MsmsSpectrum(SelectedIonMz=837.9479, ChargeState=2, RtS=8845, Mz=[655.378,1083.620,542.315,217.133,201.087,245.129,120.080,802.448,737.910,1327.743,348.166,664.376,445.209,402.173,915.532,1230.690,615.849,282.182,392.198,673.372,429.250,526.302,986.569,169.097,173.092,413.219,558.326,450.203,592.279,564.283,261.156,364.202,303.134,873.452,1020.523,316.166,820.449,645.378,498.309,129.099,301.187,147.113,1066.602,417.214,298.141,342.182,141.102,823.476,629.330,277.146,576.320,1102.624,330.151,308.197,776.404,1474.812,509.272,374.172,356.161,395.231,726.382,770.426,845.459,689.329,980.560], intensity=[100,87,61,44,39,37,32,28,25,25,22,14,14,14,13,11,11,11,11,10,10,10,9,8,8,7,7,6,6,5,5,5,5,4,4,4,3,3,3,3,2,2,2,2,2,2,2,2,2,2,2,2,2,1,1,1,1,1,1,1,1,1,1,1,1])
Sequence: AEFPFPALFPPLSNK
Conf.: confident, 99%
Lower-ranked matches: n/a
Mods: none; Elemental formula: C83H119N17O20; Theoretical neutral mass: 1673.8817 Da; Explained intensity: 89%; Protein: phosphoglycerate mutase (2,3-diphosphoglycerate-independent) (HPBE_LOCUS16338, A0A183G4B0); Residues: 132-146; Taxon: Heligmosomoides polygyrus; Observed mass: 1673.881 Da; Order taken from the database: A1-E2, P11-S13
Explained peaks:
imm(F): 120.080
PA-28 internal: 141.102
y1: 147.113
PA internal: 169.097
a2: 173.092
b2: 201.087
FP-28 internal: 217.133
FP internal: 245.129
y2: 261.156
PAL internal: 282.182
PPL internal: 308.197
FPA internal: 316.166
PFP internal: 342.182
EFP-18 internal: 356.161
EFP internal: 374.172
FPF internal: 392.198
PPLS internal: 395.231
PFPA internal: 413.219
a4: 417.214
FPAL internal: 429.250
b4: 445.209
PPLSN internal: 509.272
PFPAL internal: 526.302
y10^2: 542.315
y5: 558.326
a5: 564.283
b5: 592.279
y11^2: 615.849
y6: 655.378
y12^2: 664.376
PFPALF internal: 673.372
b6: 689.329
y13^2: 737.910
y7: 802.448
a8: 845.459
b8: 873.452
y8: 915.532
y9: 986.569
b9: 1020.523
y10-17: 1066.602
y10: 1083.620
y11: 1230.690
y12: 1327.743
y13: 1474.812

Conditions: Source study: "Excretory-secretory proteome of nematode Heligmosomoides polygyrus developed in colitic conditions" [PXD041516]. The sample under study is from Heligmosomoides polygyrus bakeri. Recorded for this sample: material: excretory-secretory products; time: L4 stage (6 days post infection). The protease used was trypsin. Mass spectrometer used: LTQ Orbitrap Elite.